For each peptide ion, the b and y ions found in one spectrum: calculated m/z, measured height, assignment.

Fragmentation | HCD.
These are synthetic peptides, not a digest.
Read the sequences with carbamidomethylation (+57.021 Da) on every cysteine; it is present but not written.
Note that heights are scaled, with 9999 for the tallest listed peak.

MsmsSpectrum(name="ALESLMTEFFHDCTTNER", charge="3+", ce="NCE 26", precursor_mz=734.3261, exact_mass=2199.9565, mass=np.array([175.119, 185.128, 314.171, 401.203, 514.287, 516.712, 519.252, 590.246, 620.300, 645.328, 663.780, 711.324, 728.302, 778.825, 780.331, 844.346, 892.387, 895.357, 900.888, 944.404, 1008.925, 1032.416, 1179.485, 1326.553]), intensity=np.array([600, 4899, 1300, 1000, 700, 700, 200, 600, 200, 300, 1500, 200, 2700, 6601, 400, 9999, 100, 700, 2700, 6899, 7499, 700, 300, 200]), annotation=["y1", "b2", "b3", "b4", "b5", "y8^2", "y4", "y9^2", "y5", "b6", "y10^2", "b12^2", "y11^2", "y12^2", "y6", "y13^2", "b15^2", "y7", "y14^2", "y15^2", "y16^2", "y8", "y9", "y10"])

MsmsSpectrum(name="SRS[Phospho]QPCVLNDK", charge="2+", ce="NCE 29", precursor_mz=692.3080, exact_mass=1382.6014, mass=np.array([147.113, 244.140, 262.140, 376.183, 398.644, 411.139, 489.267, 539.197, 588.335, 619.255, 748.366, 796.281, 845.419, 895.349, 973.477, 1008.433, 1122.476, 1237.503]), intensity=np.array([5497, 2300, 6699, 9901, 500, 2800, 7797, 2199, 2199, 500, 700, 2300, 9999, 6699, 1100, 7997, 4699, 4199]), annotation=["y1", "b2", "y2", "y3", "b6^2", "b3", "y4", "b4", "y5", "b10^2", "y6", "b6", "y7", "b7", "y8", "b8", "b9", "b10"])

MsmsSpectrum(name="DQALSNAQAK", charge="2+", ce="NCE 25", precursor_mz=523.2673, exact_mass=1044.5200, mass=np.array([147.113, 218.150, 244.093, 315.130, 346.208, 417.246, 428.214, 465.754, 515.246, 531.289, 618.321, 700.326, 731.405, 802.442]), intensity=np.array([500, 600, 9198, 6699, 400, 500, 1000, 200, 300, 1200, 8100, 100, 5898, 9999]), annotation=["y1", "y2", "b2", "b3", "y3", "y4", "b4", "y9^2", "b5", "y5", "y6", "b7", "y7", "y8"])

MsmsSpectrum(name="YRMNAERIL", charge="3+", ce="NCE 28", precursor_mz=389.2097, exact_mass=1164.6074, mass=np.array([132.102, 226.110, 245.186, 283.131, 301.187, 318.650, 320.172, 401.287, 451.212, 461.222, 501.779, 517.764, 530.330, 565.255, 601.367, 636.292, 715.410, 765.335]), intensity=np.array([3000, 600, 400, 800, 500, 500, 5000, 7597, 4199, 4299, 4099, 400, 9999, 7201, 5497, 1300, 2199, 500]), annotation=["y1", "b3^2", "y2", "b4^2", "y5^2", "b5^2", "b2", "y3", "b3", "b7^2", "y8^2", "b8^2", "y4", "b4", "y5", "b5", "y6", "b6"])

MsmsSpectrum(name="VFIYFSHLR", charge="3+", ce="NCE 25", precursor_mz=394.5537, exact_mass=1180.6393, mass=np.array([175.119, 213.135, 247.144, 256.651, 288.203, 330.185, 360.228, 411.716, 425.262, 468.259, 512.294, 541.793, 659.362, 822.426, 935.510]), intensity=np.array([700, 300, 2400, 400, 700, 1899, 100, 6000, 1100, 4599, 5200, 1999, 9999, 8998, 200]), annotation=["y1", "y3^2", "b2", "y4^2", "y2", "y5^2", "b3", "y6^2", "y3", "y7^2", "y4", "y8^2", "y5", "y6", "y7"])

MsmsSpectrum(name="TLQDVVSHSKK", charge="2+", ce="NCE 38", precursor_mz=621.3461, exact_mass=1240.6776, mass=np.array([147.113, 215.139, 275.208, 343.198, 362.240, 392.737, 458.225, 499.299, 514.280, 557.293, 570.822, 586.331, 685.399, 784.468, 899.495, 1027.553]), intensity=np.array([2500, 4899, 2199, 1200, 5200, 400, 2900, 5400, 400, 1100, 400, 9999, 7099, 5200, 9301, 5600]), annotation=["y1", "b2", "y2", "b3", "y3", "y7^2", "b4", "y4", "y9^2", "b5", "y10^2", "y5", "y6", "y7", "y8", "y9"])

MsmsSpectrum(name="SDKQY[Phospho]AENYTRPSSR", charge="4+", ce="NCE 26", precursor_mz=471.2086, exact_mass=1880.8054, mass=np.array([175.119, 203.066, 301.672, 351.628, 352.196, 387.147, 433.728, 446.236, 451.668, 459.220, 490.749, 555.270, 560.589, 590.789, 598.932, 702.249, 712.304, 773.287]), intensity=np.array([400, 300, 200, 2099, 2700, 400, 3999, 700, 300, 1300, 9999, 7201, 3300, 3401, 2199, 1500, 400, 1500]), annotation=["y1", "b2", "y5^2", "b5^2", "y6^2", "b6^2", "y7^2", "y4", "b7^2", "b4", "y8^2", "y9^2", "y13^3", "y10^2", "y14^3", "b5", "y11^2", "b6"])

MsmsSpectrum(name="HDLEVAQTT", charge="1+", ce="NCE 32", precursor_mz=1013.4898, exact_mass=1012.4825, mass=np.array([221.113, 253.093, 349.172, 366.177, 495.220, 594.288, 665.325, 793.384, 876.431, 894.432]), intensity=np.array([200, 5800, 300, 2900, 9999, 6699, 5400, 3000, 1000, 1200]), annotation=["y2", "b2", "y3", "b3", "b4", "b5", "b6", "b7", "y8", "b8"])

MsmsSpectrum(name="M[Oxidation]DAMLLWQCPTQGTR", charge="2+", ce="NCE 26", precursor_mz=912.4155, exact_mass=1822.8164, mass=np.array([175.119, 263.070, 333.188, 334.107, 461.247, 465.147, 578.231, 659.347, 691.315, 819.378, 877.395, 947.436, 1005.453, 1133.516, 1165.484, 1246.600, 1359.684, 1490.724, 1548.664]), intensity=np.array([300, 1800, 800, 3798, 400, 2400, 2600, 3899, 1999, 5200, 1000, 5600, 800, 9999, 700, 5698, 3000, 1300, 300]), annotation=["y1", "b2", "y3", "b3", "y4", "b4", "b5", "y6", "b6", "y7", "b7", "y8", "b8", "y9", "b9", "y10", "y11", "y12", "b13"])